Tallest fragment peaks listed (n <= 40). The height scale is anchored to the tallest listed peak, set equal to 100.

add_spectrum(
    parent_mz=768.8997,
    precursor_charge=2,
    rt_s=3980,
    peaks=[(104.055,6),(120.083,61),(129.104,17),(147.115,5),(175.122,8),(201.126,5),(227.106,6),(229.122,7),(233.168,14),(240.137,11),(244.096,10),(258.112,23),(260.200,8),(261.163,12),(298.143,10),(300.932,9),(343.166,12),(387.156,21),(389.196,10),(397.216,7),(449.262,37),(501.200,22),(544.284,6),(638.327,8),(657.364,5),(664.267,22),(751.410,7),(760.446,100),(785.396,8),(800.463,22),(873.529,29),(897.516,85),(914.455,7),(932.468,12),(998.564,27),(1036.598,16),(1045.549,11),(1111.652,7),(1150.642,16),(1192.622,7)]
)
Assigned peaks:
* 175.122 = y1 +R
* 760.446 = y6
* 873.529 = y7 +I
* 1036.598 = y8 +Y
* 1150.642 = y9 +N
* 258.112 = b2 +[Carbamyl]-DV
* 387.156 = b3 +E
* 501.200 = b4 +N
* 664.267 = b5 +Y
* 201.126 = int. VE-CO
* 229.122 = int. VE
* 244.096 = int. EN
* 343.166 = int. VEN
* 120.083 = imm. F
Peptide: [Carbamyl]-DVENYIPFEVLR (confidence 0.85)
Modifications: carbamylation on the N-terminus
Molecular formula: C70H105N17O22
Monoisotopic mass: 1535.7620 Da
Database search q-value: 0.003
Species: Brochothrix thermosphacta
Measured neutral mass: 1535.785 Da
Residues whose order the peaks leave open: D1-V2, P7-L11

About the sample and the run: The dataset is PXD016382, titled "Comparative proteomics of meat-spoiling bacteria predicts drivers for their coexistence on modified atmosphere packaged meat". Recorded for this sample: material: bacterial cells; medium: meat simulation medium; time: exponential growth phase. Peptides were generated by digestion with trypsin. Setup: Q Exactive HF-X, HCD.